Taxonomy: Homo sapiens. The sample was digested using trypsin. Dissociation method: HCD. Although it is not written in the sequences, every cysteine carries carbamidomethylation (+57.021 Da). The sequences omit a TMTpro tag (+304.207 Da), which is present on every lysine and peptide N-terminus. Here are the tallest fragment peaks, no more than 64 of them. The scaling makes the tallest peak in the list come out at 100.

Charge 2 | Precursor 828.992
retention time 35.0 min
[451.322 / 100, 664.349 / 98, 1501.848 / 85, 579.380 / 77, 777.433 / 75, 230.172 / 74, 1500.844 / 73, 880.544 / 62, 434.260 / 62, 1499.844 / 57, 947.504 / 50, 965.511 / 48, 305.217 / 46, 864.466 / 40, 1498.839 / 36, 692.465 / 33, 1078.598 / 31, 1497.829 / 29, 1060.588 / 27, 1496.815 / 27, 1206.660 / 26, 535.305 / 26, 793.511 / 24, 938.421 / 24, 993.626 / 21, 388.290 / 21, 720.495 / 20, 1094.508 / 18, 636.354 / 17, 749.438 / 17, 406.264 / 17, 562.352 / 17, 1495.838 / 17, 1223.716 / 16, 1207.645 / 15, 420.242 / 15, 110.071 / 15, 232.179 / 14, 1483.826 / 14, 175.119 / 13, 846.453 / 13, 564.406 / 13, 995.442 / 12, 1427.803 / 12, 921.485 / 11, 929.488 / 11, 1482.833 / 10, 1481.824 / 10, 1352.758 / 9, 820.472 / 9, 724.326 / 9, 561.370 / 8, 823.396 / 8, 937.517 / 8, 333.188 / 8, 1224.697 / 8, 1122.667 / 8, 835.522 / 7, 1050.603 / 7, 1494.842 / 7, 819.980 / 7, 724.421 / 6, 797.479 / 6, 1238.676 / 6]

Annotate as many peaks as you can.
451.322 y1 +K, 579.380 y2 +Q, 692.465 y3 +I, 793.511 y4 +T, 880.544 y5 +S, 993.626 y6 +I, 1122.667 y7 +E, 1223.716 y8 +T, 434.260 b1 +E, 535.305 b2 +T, 664.349 b3 +E, 777.433 b4 +I, 864.466 b5 +S, 965.511 b6 +T, 1078.598 b7 +I, 1206.660 b8 +Q, 561.370 y2-H2O, 562.352 y2-NH3, 846.453 b5-H2O, 947.504 b6-H2O, 1060.588 b7-H2O, 406.264 a1, 636.354 a3, 749.438 a4, 937.517 a6, 1050.603 a7, 819.980 parent-H2O²⁺, 820.472 parent-NH3²⁺, 305.217 cleaved tag

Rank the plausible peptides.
{"ETEISTIQK": "near certain, 99%"}

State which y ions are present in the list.
y1, y2, y3, y4, y5, y6, y7 and y8.

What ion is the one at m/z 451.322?
The ion y1 accounts for m/z 451.322: the last residue (K), charge 1+.